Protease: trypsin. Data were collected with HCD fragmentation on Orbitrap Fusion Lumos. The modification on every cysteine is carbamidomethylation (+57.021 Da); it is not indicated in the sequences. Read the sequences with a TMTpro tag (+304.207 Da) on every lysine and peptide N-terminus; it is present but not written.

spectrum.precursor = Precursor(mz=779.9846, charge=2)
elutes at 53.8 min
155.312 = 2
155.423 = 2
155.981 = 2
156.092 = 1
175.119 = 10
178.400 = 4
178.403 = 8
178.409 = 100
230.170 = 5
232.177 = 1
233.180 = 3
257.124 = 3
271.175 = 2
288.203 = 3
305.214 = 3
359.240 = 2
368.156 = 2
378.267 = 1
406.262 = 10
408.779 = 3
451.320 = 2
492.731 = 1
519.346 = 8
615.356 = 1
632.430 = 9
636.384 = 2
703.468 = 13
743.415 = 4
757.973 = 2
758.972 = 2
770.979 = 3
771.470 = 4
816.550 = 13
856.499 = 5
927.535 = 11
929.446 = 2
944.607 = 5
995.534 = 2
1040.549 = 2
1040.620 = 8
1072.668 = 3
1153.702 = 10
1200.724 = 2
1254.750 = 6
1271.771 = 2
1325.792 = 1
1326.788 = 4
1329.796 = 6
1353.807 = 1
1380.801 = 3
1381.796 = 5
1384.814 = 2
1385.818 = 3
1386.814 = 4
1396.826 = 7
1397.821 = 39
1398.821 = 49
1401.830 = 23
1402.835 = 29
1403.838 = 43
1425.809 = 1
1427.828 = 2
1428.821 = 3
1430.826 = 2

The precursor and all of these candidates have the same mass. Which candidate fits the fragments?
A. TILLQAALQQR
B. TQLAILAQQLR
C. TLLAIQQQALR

TLLAIQQQALR, choice C. b and y ion matches: 9 for A, 7 for B and 18 for C.

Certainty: very high, 99%
Peak annotations: 175.119 y1; 271.175 y2-NH3; 288.203 y2; 305.214 tag ion; 359.240 y3; 378.267 a1; 406.262 b1; 519.346 b2; 615.356 y5; 632.430 b3; 703.468 b4; 743.415 y6; 770.979 parent-H2O++; 771.470 parent-NH3++; 816.550 b5; 856.499 y7; 927.535 y8; 944.607 b6; 1040.620 y9; 1072.668 b7; 1153.702 y10; 1200.724 b8; 1271.771 b9